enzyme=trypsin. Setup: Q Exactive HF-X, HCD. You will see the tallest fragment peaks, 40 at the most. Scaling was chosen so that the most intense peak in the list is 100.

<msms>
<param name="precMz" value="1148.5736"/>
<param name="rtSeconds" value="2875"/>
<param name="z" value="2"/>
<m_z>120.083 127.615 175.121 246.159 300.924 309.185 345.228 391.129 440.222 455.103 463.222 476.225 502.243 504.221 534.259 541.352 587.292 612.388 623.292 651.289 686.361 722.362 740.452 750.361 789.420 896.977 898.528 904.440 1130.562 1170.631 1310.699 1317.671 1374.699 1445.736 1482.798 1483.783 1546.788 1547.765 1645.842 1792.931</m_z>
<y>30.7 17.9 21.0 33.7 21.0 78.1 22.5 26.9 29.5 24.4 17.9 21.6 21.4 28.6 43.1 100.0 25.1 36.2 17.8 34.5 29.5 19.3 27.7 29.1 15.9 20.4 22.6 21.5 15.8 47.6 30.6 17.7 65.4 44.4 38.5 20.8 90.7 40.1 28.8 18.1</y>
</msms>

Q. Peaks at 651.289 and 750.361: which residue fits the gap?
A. Gap 99.072: valine (V), residue mass 99.068.

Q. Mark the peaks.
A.
m/z 175.121: y1+ +R
m/z 246.159: y2+ +A
m/z 345.228: y3+ +V
m/z 541.352: y5+ +PV
m/z 612.388: y6+ +A
m/z 740.452: y8+ +GA
m/z 898.528: y10+ +GT
m/z 1170.631: y14+
m/z 1317.671: y15+ +M(ox)
m/z 1374.699: y16+ +G
m/z 1445.736: y17+ +A
m/z 1546.788: y18+ +T
m/z 1645.842: y19+ +V
m/z 1792.931: y20+ +F
m/z 896.977: y20++
m/z 391.129: b4+
m/z 504.221: b5+ +I
m/z 651.289: b6+ +F
m/z 750.361: b7+ +V
m/z 1310.699: y16-CH4SO+
m/z 440.222: b5-CH4SO+
m/z 587.292: b6-CH4SO+
m/z 686.361: b7-CH4SO+
m/z 904.440: b9-H2O+
m/z 476.225: a5+
m/z 623.292: a6+
m/z 722.362: a7+
m/z 120.083: imm. F

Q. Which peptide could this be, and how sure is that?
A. GADM(ox)IFVTAGM(ox)GGGTGTGAAPVVAR (confidence 0.99)

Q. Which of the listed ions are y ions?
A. y1, y2, y3, y5, y6, y8, y10, y14, y15, y16, y17, y18, y19 and y20.

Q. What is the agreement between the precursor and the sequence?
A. The theoretical m/z is 1148.5567, which gives an error of +14.8 ppm.